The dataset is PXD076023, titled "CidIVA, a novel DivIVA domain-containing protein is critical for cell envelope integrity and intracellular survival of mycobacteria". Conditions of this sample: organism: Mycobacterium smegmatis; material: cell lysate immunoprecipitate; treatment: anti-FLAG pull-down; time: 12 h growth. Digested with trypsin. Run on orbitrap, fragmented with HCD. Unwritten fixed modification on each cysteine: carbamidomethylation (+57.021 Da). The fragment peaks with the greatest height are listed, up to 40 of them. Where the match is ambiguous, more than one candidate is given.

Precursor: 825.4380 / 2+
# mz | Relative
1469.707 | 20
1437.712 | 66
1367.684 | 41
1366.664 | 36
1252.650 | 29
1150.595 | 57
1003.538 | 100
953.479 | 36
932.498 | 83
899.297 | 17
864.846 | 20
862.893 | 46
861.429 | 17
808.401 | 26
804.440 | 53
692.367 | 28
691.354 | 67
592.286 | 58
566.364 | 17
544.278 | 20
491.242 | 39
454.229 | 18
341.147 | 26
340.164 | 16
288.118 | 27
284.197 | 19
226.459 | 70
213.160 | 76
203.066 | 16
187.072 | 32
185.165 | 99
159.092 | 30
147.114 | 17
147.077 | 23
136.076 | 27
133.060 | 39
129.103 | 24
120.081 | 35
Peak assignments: y9 at 1003.538, a2 at 185.165, y8 at 932.498, b2 at 213.160, y6 at 691.354, y13 at 1437.712, y5 at 592.286, y10 at 1150.595, y7 at 804.440, y4 at 491.242, y12 at 1366.664, imm F at 120.081, internal AD at 187.072, internal ADT at 288.118, b3 at 284.197
Rank 1: VIADTFAQLVTGQMR
Chance of being right: 0.99
Mods: none; Chemical formula: C72H120N20O22S; Bond coverage: 9 of 14; Observed mass: 1648.861 Da; Residues whose order the peaks leave open: V1-I2, D4-T5, G12-R15